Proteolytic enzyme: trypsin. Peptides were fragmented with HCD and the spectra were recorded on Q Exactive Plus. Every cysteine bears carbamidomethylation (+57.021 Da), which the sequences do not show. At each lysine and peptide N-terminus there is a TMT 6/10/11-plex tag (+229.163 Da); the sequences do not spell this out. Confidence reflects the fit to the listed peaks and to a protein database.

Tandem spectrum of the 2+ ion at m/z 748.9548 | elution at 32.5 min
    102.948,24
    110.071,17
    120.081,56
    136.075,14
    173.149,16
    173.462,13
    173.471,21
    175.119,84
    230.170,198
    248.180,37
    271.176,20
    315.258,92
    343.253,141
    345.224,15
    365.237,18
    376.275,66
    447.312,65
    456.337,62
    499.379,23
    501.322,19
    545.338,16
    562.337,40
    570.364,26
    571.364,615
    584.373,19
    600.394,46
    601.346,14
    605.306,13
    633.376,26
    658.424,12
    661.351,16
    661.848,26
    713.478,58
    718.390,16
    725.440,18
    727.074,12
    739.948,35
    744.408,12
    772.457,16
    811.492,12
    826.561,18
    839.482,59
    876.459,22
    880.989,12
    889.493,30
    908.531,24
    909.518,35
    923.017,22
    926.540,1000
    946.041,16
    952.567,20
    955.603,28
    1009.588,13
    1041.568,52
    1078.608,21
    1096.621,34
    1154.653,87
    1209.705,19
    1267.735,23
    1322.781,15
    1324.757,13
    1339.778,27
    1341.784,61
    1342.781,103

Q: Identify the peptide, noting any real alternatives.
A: ILDPGNLGSILR
Match probability: 99%

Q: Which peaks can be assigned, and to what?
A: 175.12 [y1]; 230.17 [tag ion]; 271.18 [y2-NH3]; 315.26 [a1]; 343.25 [b1]; 456.34 [b2]; 545.34 [y5]; 571.36 [b3]; 658.42 [y6]; 725.44 [b5]; 739.95 [p-H2O^2]; 811.49 [a6]; 839.48 [b6]; 908.53 [y9-H2O]; 909.52 [y9-NH3]; 926.54 [y9]; 952.57 [b7]; 1009.59 [b8]; 1041.57 [y10]; 1078.61 [b9-H2O]; 1096.62 [b9]; 1154.65 [y11]; 1209.71 [b10]; 1322.78 [b11]

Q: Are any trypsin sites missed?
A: No, none.